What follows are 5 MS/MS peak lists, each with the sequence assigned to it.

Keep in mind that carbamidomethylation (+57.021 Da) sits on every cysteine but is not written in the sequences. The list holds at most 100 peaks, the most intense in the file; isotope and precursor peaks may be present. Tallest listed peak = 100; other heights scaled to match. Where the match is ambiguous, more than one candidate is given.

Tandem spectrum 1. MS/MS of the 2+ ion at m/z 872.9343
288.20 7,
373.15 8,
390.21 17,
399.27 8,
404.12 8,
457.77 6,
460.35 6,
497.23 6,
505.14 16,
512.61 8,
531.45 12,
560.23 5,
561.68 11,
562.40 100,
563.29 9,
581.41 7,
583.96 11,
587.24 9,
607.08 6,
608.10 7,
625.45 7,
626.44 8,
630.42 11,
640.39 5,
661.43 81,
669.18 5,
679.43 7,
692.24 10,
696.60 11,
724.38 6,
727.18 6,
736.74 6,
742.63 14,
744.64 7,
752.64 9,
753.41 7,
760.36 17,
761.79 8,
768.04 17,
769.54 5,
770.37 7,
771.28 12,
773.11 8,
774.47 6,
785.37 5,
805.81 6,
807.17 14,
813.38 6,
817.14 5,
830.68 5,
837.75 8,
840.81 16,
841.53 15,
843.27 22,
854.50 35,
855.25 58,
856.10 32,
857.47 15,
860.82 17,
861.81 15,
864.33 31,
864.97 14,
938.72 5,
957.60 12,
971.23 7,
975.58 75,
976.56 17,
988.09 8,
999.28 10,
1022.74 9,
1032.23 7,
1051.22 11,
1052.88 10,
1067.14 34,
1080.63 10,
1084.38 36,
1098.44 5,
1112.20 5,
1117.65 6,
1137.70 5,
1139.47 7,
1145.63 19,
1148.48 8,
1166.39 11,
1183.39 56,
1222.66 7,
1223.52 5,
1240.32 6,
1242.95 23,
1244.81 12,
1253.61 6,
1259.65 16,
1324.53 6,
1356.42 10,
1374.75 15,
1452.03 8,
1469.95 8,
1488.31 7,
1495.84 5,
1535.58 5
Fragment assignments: 373.15: y3-NH3, 390.21: y3, 505.14: y4, 562.40: y5, 563.29: y5 M+1, 630.42: y12++, 640.39: b6-NH3, 661.43: y6, 760.36: y7, 770.37: b7, 837.75: y15++, 854.50: b8-NH3, 857.47: y8-NH3, 864.33: precursor-H2O++, 975.58: y9, 976.56: y9 M+1, 1084.38: b10, 1145.63: y11, 1183.39: b11, 1222.66: b12-H2O, 1259.65: y12, 1374.75: y13
Top hit: AWIDNGITNVVGDNTR (prob. 99%)
Molecular formula: C74H117N23O26 | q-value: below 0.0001

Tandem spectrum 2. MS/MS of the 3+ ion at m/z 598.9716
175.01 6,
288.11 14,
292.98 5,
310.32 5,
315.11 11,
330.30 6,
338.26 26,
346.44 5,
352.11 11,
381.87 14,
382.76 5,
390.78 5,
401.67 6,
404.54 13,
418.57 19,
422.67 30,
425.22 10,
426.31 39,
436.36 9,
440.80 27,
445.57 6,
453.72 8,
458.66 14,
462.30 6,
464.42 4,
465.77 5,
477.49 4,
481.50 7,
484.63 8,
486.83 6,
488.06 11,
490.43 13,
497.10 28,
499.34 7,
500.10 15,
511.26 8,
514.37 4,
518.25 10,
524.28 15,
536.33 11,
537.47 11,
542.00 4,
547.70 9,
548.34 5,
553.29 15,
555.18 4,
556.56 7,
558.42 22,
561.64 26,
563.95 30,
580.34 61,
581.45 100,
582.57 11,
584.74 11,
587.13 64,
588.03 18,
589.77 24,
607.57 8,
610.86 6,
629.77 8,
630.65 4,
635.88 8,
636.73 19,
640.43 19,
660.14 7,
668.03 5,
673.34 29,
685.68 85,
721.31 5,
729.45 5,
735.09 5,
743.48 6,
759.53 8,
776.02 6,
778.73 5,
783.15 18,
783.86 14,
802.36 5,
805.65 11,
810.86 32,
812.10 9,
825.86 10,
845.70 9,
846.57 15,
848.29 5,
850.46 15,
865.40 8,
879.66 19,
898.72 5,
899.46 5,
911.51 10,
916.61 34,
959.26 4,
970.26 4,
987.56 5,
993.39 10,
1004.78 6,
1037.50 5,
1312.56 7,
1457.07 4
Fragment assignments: 310.32: b3, 338.26: y2, 558.42: y4, 673.34: y5, 729.45: b14++, 743.48: y13++, 802.36: y6, 810.86: b15++, 879.66: b9, 899.46: y7-NH3, 916.61: y7, 987.56: y8
Top hit: LPVLLGNTANEDGYYR (prob. 90%)
Molecular formula: C80H123N21O26 | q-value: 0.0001

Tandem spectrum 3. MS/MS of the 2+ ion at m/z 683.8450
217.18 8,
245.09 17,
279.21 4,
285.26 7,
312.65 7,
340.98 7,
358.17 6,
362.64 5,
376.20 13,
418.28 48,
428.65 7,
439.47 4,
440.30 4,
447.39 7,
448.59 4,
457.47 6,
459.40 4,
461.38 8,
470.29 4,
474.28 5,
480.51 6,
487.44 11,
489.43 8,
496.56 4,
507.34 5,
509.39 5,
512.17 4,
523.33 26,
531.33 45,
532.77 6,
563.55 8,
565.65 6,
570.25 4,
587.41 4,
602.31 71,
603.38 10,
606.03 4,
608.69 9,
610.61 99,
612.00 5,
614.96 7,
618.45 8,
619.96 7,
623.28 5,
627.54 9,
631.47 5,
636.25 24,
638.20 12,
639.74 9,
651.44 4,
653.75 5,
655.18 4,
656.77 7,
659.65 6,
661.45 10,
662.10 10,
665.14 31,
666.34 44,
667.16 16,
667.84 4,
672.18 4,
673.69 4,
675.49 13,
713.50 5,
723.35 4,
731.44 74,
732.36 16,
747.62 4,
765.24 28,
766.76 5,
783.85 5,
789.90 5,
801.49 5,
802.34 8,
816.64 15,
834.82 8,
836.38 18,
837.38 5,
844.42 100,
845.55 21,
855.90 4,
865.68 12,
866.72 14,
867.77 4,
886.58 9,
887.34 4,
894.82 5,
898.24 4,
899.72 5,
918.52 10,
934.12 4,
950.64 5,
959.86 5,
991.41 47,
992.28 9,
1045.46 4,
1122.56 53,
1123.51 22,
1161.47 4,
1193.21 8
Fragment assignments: 217.18: a2, 245.09: b2, 358.17: b3-H2O, 376.20: b3, 418.28: y3, 487.44: y8-H2O++, 523.33: b4, 531.33: y4, 602.31: y5, 603.38: y5 M+1, 610.61: y10++, 636.25: b5, 731.44: y6, 732.36: y6 M+1, 765.24: b6, 836.38: b7, 837.38: b7 M+1, 844.42: y7, 845.55: y7 M+1, 991.41: y8, 992.28: y8 M+1, 1045.46: b9-H2O, 1122.56: y9, 1123.51: y9 M+1
Top hit: FPMFLEAINER (prob. 99%)
Molecular formula: C63H95N15O17S | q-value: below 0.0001

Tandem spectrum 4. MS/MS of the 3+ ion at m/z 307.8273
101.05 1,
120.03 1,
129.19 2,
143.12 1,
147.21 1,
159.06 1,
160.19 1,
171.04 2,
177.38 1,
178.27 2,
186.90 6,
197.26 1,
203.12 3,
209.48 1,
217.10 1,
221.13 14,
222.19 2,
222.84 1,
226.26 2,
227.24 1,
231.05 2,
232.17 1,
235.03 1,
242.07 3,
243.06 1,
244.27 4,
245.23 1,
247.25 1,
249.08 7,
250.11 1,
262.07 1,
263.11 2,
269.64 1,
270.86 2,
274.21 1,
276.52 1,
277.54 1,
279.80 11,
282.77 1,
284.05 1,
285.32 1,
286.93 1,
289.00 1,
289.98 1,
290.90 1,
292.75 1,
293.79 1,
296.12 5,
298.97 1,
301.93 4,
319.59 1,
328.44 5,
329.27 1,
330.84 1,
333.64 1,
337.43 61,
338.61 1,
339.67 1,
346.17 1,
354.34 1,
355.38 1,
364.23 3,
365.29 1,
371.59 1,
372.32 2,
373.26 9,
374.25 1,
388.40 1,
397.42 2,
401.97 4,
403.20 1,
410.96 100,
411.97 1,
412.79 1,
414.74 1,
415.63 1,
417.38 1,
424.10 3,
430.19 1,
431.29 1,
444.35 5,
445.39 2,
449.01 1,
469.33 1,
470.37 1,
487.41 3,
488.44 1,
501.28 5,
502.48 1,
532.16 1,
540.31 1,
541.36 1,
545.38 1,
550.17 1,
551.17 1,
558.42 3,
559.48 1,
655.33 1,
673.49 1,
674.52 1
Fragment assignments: 221.13: a2, 249.08: b2, 279.80: y5++, 301.93: precursor-H2O+++, 337.43: y6++, 364.23: b3, 365.29: b3 M+1, 401.97: y7-H2O++, 410.96: y7++, 487.41: y4, 488.44: y4 M+1, 558.42: y5, 559.48: y5 M+1
Top hit: TFDADKPK (prob. 99%)
Molecular formula: C41H64N10O14 | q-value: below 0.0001

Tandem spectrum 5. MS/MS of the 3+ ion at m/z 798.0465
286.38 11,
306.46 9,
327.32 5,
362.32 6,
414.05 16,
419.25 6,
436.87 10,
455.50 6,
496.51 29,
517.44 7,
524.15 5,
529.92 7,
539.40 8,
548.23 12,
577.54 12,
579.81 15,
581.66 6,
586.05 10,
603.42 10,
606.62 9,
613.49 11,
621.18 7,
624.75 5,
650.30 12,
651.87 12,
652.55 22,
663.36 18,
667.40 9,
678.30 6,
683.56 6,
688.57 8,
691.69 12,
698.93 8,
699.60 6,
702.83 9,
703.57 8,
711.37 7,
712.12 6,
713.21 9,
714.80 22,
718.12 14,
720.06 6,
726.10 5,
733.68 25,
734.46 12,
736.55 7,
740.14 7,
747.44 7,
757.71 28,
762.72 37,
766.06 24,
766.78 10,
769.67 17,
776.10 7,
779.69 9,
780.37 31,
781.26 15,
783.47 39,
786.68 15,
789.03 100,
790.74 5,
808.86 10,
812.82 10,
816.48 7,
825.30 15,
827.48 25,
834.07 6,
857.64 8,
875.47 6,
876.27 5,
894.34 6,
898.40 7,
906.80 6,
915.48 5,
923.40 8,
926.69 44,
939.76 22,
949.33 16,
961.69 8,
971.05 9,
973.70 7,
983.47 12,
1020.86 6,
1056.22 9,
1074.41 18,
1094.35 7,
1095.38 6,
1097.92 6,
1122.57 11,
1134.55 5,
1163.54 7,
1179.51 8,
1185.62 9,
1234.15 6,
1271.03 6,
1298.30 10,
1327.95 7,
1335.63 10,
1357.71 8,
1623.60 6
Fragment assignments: 496.51: y4, 548.23: y10++, 581.66: b6, 652.55: b7, 783.47: b17++, 825.30: b18-H2O++, 827.48: y7, 834.07: b18++, 906.80: y18++, 926.69: y8, 949.33: b20++, 1074.41: b22++
Top hit: FGYGGVAVTNAM(ox)GGPAVTETSYAR (prob. 90%)
Molecular formula: C104H158N28O35S | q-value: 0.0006

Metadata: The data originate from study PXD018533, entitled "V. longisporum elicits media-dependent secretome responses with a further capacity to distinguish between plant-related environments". Biological source: Verticillium longisporum. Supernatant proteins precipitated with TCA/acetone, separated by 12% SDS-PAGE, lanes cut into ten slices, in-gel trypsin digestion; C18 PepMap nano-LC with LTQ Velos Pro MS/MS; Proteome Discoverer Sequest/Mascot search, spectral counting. Experimental condition: strain: Vl43; material: culture supernatant (exoproteome); medium: simulated xylem medium; time: 4 days in test medium after 4 days pre-culture. Enzymatic digestion was performed using trypsin. Peptides were fragmented with CID and the spectra were recorded on LTQ Orbitrap Velos. MS2 resolution: low (0.5 m/z tolerance).